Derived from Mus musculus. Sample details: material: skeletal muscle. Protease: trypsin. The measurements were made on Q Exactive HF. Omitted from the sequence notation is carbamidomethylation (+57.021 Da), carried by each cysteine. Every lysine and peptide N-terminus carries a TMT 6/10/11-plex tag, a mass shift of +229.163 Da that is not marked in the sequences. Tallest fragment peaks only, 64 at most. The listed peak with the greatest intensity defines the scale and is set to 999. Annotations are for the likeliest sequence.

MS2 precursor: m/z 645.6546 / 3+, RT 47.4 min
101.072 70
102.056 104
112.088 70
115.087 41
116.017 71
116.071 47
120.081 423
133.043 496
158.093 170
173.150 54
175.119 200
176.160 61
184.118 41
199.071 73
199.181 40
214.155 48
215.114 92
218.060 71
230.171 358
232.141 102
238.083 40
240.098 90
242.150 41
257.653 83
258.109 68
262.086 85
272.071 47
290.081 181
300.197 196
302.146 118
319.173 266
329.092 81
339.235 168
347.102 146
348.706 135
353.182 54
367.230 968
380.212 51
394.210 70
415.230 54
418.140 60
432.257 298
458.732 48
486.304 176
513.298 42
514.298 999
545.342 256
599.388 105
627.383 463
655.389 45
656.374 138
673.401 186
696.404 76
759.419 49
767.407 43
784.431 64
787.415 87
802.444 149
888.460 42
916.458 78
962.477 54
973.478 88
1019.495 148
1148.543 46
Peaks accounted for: 514.298 [b(2)]; 367.230 [b(1)]; 133.043 [imm C(cam)]; 627.383 [b(3)]; 120.081 [imm F]; 230.171 [whole tag]; 432.257 [y(4)]; 319.173 [y(3)]; 545.342 [y(5)]; 175.119 [y(1)]; 673.401 [y(6)]; 290.081 [int CE]; 486.304 [a(2)]; 158.093 [y(1)-NH3]; 339.235 [a(1)]; 802.444 [y(7)]; 1019.495 [y(9)]; 347.102 [int CEG]; 656.374 [y(6)-NH3]; 302.146 [y(3)-NH3]; 599.388 [a(3)]; 102.056 [imm E]; 232.141 [y(2)]; 215.114 [y(2)-NH3]; 240.098 [int EQ-H2O]; 973.478 [b(6)]; 787.415 [b(4)]; 262.086 [int CE-CO]; 257.653 [b(2)++]; 329.092 [int CEG-H2O]; 916.458 [b(5)]; 218.060 [int GC]; 112.088 [imm R-NH3]; 101.072 [imm Q]; 394.210 [b(4)++]; 258.109 [int EQ]; 784.431 [y(7)-H2O]; 418.140 [int CEQ]; 962.477 [y(8)]; 415.230 [y(4)-NH3]; 759.419 [a(4)]; 214.155 [int QL-CO]; 458.732 [b(5)++]; 272.071 [int CE-H2O]; 1148.543 [y(10)]; 655.389 [y(6)-H2O]; 888.460 [a(5)]; 184.118 [b(1)++]; 242.150 [int QL]
Candidate: HFICEGCEQLLSGR
How sure: firm, 99%
Modified residues: only the fixed ones
Calculated mass: 1933.9341 Da
Mass error: +4.0 ppm
Matched intensity: 89%
Cleavages seen: 13 of 13
From protein: LIM and cysteine-rich domains protein 1 (Lmcd1, Q8VEE1)
Protein positions: 332-345
Organism: Mus musculus
Residues the ladder does not order: none